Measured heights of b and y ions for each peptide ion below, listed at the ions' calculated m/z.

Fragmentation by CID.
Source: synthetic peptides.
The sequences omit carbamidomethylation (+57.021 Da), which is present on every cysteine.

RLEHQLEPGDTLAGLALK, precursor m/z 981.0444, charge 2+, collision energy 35
331.23	4	y3+
399.24	8	b3+
444.32	3	y4+
501.34	8	y5+
528.31	1	y11++
536.29	6	b4+
572.38	9	y6+
588.29	5	b10++
592.83	1	y12++
638.82	9	b11++
664.35	11	b5+
685.46	3	y7+
695.36	9	b12++
713.40	2	y14++
730.88	17	b13++
759.39	56	b14++
777.44	15	b6+
786.51	38	y8+
815.93	56	b15++
846.45	1	y16++
851.45	86	b16++
901.54	3	y9+
902.99	1	y17++
906.48	100	b7+
907.99	65	b17++
958.56	3	y10+
1003.53	2	b8+
1055.61	51	y11+
1060.55	4	b9+
1175.58	45	b10+
1184.65	6	y12+
1276.63	2	b11+
1297.74	3	y13+
1389.71	8	b12+
1460.75	11	b13+
1517.77	4	b14+
1562.85	9	y15+
1630.85	9	b15+
1701.89	5	b16+
1814.98	2	b17+

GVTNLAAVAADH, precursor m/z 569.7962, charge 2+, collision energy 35
258.14	3	b3+
271.10	7	y2+
327.66	2	y7++
342.14	22	y3+
372.19	3	b4+
384.21	6	y8++
413.18	51	y4+
441.23	2	y9++
485.27	49	b5+
512.25	31	y5+
541.29	8	y11++
556.31	21	b6+
583.28	47	y6+
627.35	20	b7+
654.32	100	y7+
726.41	37	b8+
767.40	15	y8+
797.45	25	b9+
868.49	5	b10+
881.45	10	y9+
982.50	9	y10+
983.52	5	b11+

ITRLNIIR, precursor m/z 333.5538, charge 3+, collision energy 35
215.14	2	b2+
288.20	5	y2+
299.69	2	b5++
392.76	13	y6++
401.29	2	y3+
443.29	100	y7++
598.37	2	b5+

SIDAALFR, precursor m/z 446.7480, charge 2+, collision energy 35
175.12	1	y1+
201.12	22	b2+
316.15	8	b3+
322.19	8	y2+
387.19	7	b4+
403.23	1	y7++
435.27	13	y3+
458.22	3	b5+
506.31	13	y4+
571.31	4	b6+
577.35	10	y5+
692.37	100	y6+
718.38	2	b7+

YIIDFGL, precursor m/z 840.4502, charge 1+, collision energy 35
277.15	8	b2+
336.19	6	y3+
390.24	4	b3+
451.22	17	y4+
505.27	35	b4+
564.30	32	y5+
652.33	100	b5+
709.36	60	b6+

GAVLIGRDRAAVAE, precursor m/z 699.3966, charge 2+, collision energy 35
228.13	11	b3+
341.22	15	b4+
444.24	1	y8++
454.30	5	b5+
469.78	29	b9++
472.75	3	y9++
505.30	7	b10++
511.32	5	b6+
529.29	7	y10++
540.82	18	b11++
585.83	8	y11++
590.35	33	b12++
616.34	88	y6+
625.87	4	b13++
635.37	7	y12++
667.42	17	b7+
670.89	3	y13++
731.37	14	y7+
782.45	100	b8+
938.55	3	b9+
944.49	5	y9+
1057.57	2	y10+

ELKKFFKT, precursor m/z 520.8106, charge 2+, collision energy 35
248.16	6	y2+
395.23	3	y3+
397.23	16	b6++
399.75	10	y6++
456.29	45	y7++
461.28	100	b7++
499.32	10	b4+
542.30	10	y4+
670.39	16	y5+
793.46	6	b6+
798.49	10	y6+